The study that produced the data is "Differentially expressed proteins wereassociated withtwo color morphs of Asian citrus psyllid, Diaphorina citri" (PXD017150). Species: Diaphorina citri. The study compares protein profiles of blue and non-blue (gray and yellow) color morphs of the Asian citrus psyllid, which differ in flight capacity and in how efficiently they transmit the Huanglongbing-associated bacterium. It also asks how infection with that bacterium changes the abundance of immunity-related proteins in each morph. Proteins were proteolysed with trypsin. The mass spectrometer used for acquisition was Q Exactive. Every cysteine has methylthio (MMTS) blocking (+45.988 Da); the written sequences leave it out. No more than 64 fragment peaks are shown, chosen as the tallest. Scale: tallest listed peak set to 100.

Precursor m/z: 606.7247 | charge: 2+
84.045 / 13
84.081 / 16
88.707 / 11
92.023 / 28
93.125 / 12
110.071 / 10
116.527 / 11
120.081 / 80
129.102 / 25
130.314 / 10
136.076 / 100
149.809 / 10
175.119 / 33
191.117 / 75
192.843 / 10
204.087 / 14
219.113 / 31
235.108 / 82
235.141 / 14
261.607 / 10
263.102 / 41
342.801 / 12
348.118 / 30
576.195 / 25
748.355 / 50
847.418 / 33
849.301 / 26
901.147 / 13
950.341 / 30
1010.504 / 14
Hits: {"DFTTGDHCDR": "90%"}
Molecular formula: C47H69N15O19S2 | Precursor mass error: +1.1 ppm | Backbone bonds with an ion: 4 of 9 | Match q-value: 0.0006 | Protein match: Basement membrane-specific heparan sulfate proteoglycan core protein (LOC103509453, A0A3Q0ITJ2) | Position in protein: 917-926 | Organism: Diaphorina citri | Precursor neutral mass: 1211.435 Da | Residues whose order the peaks leave open: D1-F2, T4-D6, H7-D9
Annotated peaks: 175.119 is y1 +R, 576.195 is y4 +HCD, 849.301 is y7 +TGD, 950.341 is y8 +T, 263.102 is b2 +DF, 235.108 is a2, 110.071 is Imm-H, 120.081 is Imm-F